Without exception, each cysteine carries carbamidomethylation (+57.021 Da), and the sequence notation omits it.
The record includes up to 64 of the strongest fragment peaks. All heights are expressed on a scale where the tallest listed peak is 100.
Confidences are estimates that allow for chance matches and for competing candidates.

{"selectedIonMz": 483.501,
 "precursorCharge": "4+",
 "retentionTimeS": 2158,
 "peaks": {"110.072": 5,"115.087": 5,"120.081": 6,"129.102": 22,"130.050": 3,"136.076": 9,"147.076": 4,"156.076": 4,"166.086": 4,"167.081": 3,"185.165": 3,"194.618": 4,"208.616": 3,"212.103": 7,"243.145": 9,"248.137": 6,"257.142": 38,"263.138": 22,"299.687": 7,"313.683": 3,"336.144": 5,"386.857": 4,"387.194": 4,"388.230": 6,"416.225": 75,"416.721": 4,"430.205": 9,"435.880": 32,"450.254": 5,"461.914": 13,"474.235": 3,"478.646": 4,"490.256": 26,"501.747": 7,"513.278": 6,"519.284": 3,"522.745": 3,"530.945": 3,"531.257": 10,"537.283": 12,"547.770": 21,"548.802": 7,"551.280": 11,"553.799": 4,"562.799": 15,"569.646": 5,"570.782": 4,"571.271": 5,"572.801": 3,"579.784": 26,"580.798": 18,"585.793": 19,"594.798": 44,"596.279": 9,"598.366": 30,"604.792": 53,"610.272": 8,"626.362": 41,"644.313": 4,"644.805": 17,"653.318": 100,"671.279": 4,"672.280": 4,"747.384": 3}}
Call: TRSAPLPNDSQARSGARF
Reliability: 99%
Mods: none
Elemental formula: C80H131N29O27
Theoretical neutral mass: 1929.9769 Da
Explained intensity: 59%
Bonds covered: 8 of 17
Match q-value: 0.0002
Organism: Homo sapiens
Measured neutral mass: 1929.975 Da
Residues the ladder does not order: T1-A4, S10-R13, S14-R17
Marked peaks: 653.32 (y12 2+) | 416.23 (b4) | 604.79 (y11 2+) | 626.36 (b6) | 257.14 (b5 2+) | 435.88 (y12 3+) | 598.37 (a6) | 490.26 (y9 2+) | 547.77 (y10 2+) | 644.81 (y12-NH3 2+) | 537.28 (y5) | 596.28 (y11-NH3 2+) | 212.10 (internal PN) | 248.14 (b5-H2O 2+) | 513.28 (b5) | 120.08 (immonium F) | 388.23 (a4) | 166.09 (y1) | 644.31 (y12-H2O 2+) | 747.38 (y7-NH3) | 208.62 (b4 2+) | 313.68 (b6 2+)

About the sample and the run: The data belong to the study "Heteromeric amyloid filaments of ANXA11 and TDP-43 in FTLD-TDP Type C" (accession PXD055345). The sample analysed here came from Homo sapiens. The sample: material: prefrontal cortex, sarkosyl-insoluble filament extract; clinical group: FTLD-TDP type C; extract: sarkosyl-insoluble, chymotrypsin digest; fraction: 4. Digestion: chymotrypsin. Which instrument and fragmentation? Q Exactive Plus and HCD.